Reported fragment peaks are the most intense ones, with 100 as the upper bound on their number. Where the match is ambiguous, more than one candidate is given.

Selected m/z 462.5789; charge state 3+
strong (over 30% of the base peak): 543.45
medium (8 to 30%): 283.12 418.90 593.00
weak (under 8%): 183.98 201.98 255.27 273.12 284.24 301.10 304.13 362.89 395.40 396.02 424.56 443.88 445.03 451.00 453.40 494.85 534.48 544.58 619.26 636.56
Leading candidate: GGSVPPQHHPSGPK[Label:2H(4)]
Conf.: 90%
Backbone bonds with an ion: 4 of 13
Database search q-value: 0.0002
Protein match: Sorting nexin-18 (SNX18, Q96RF0)
Protein's organism: Homo sapiens
Assigned peaks: 183.98 b3-H2O | 255.27 y7 3+ | 273.12 a4 | 283.12 b4-H2O | 301.10 b4 | 418.90 y12-H2O 3+ or y12-NH3 3+ | 543.45 y10 2+ | 593.00 y11 2+ | 636.56 y12 2+

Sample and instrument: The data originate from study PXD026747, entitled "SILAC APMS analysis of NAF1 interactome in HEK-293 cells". The sample comes from Homo sapiens. Experimental condition: strain: Flp-In T-REx 293; material: cells; time: 3 h induction. Proteolysis: trypsin. What were the spectra measured on? LTQ Orbitrap Elite. Low-resolution MS/MS; allow 0.5 m/z on fragment masses.